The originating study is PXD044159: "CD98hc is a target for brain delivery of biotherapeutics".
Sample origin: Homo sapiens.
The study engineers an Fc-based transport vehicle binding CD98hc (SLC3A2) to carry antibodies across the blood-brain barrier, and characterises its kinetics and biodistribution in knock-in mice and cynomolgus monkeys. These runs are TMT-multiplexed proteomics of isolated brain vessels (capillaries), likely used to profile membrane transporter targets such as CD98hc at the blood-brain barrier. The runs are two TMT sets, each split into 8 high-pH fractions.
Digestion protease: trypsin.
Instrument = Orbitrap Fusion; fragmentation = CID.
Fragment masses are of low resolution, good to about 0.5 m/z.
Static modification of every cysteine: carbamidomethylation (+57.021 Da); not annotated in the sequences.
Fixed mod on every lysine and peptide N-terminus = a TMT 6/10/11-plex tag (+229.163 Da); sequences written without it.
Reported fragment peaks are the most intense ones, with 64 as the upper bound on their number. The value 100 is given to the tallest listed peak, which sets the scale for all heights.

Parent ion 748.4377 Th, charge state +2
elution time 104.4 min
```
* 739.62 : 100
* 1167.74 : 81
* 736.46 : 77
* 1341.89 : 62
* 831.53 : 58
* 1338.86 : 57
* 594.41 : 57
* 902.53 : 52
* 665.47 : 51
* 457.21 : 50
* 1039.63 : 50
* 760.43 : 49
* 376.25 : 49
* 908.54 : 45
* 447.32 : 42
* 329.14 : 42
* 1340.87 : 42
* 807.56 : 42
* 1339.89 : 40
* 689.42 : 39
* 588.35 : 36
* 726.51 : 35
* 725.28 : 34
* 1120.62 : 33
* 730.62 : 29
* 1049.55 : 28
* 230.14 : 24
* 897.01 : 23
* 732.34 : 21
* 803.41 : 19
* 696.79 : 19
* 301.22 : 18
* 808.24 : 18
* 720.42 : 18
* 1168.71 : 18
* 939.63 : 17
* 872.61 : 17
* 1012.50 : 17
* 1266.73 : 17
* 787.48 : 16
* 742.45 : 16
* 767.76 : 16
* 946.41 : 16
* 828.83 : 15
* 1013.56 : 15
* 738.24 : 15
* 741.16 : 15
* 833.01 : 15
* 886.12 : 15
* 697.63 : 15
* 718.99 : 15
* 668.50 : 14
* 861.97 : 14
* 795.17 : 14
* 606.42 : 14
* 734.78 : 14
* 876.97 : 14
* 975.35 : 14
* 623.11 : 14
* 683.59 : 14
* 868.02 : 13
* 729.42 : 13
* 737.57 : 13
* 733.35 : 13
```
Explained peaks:
376.25 → y1
447.32 → y2
594.41 → y3
665.47 → y4
736.46 → y5
807.56 → y6
908.54 → y7
1039.63 → y8
1167.74 → y9
329.14 → b1
457.21 → b2
588.35 → b3
689.42 → b4
760.43 → b5
831.53 → b6
902.53 → b7
1049.55 → b8
1120.62 → b9
742.45 → b5-H2O
301.22 → a1
739.62 → p-H2O^2
737.57 → y5 M+1
1168.71 → y9 M+1
Candidates:
#1 VQMTAAAFAK	0.99
Mods: only the fixed ones | Molecular formula: C62[13C]8H116N14[15N]2O17S | Calculated mass: 1494.8634 Da | Precursor error: -1.7 ppm | Explained intensity: 55% | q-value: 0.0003 | Order not fixed by the main ion series: none